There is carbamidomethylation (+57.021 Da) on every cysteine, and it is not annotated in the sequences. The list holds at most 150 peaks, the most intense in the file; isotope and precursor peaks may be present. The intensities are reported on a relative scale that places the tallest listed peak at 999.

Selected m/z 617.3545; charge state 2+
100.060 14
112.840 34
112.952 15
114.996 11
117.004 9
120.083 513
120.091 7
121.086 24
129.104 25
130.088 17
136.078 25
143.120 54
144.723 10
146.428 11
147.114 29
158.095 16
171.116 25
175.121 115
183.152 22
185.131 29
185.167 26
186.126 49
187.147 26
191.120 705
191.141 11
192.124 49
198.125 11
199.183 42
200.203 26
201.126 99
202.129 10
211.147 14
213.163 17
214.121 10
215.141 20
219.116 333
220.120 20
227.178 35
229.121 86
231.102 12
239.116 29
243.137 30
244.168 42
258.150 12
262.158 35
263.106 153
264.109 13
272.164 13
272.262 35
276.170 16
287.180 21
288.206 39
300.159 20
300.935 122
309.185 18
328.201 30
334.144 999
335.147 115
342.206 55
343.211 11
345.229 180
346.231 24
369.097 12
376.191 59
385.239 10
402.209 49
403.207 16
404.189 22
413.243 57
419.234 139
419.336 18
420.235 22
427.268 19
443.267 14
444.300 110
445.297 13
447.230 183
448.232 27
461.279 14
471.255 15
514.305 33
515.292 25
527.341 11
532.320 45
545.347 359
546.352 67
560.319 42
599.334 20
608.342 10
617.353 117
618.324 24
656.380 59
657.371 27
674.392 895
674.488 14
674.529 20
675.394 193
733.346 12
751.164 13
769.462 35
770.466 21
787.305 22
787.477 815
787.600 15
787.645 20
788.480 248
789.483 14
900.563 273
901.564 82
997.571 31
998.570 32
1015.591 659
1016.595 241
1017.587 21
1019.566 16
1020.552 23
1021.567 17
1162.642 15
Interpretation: AFDLLETVGLR (firm, 99%)
Chemical formula: C56H92N14O17
Precursor mass error: +14.5 ppm
Matched intensity: 87%
Backbone bonds with an ion: 9 of 10
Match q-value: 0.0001
Source protein: Amino acid ABC transporter ATP-binding protein (RAK27_02835, A0AAW9JVS6)
Taxon: Carnobacterium maltaromaticum
Order not shown by the fragments: A1-F2
Labelled peaks: y1 = 175.121, y2 = 288.206, y3 = 345.229, y4 = 444.300, y5 = 545.347, y6 = 674.392, y7 = 787.477, y8 = 900.563, y9 = 1015.591, b2 = 219.116, b3 = 334.144, b4 = 447.230, b5 = 560.319, y1-NH3 = 158.095, y3-NH3 = 328.201, y4-NH3 = 427.268, y5-H2O = 527.341, y6-H2O = 656.380, y6-NH3 = 657.371, y7-H2O = 769.462, y7-H2O++ = 385.239, y9-H2O = 997.571, y9-NH3 = 998.570, a2 = 191.120, a4 = 419.234, a5 = 532.320, p-H2O++ = 608.342, p++ = 617.353, GL-CO internal = 143.120, GL internal = 171.116, LL-CO internal = 199.183, TV internal = 201.126, LE-CO internal = 215.141, LL internal = 227.178, DL internal = 229.121, ET internal = 231.102, LE internal = 243.137, TVG internal = 258.150, FD internal = 263.106, DLL internal = 342.206, FDL internal = 376.191, imm. F = 120.083, imm. F isotope = 121.086, a2 isotope = 192.124, TV internal isotope = 202.129, b2 isotope = 220.120, FD internal isotope = 264.109, b3 isotope = 335.147, DLL internal isotope = 343.211, y3 isotope = 346.231, a4 isotope = 420.235, b4 isotope = 448.232, y5 isotope = 546.352, y6 isotope = 675.394, y7-H2O isotope = 770.466, y7 isotope = 788.480, y7 2nd isotope = 789.483, y8 isotope = 901.564, y9 isotope = 1016.595

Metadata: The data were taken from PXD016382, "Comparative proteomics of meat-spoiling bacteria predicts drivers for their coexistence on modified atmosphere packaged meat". The sample: material: bacterial cells; medium: meat simulation medium; time: exponential growth phase. Proteins were subjected to digestion with trypsin. Note that the data were acquired on Q Exactive HF-X with HCD fragmentation.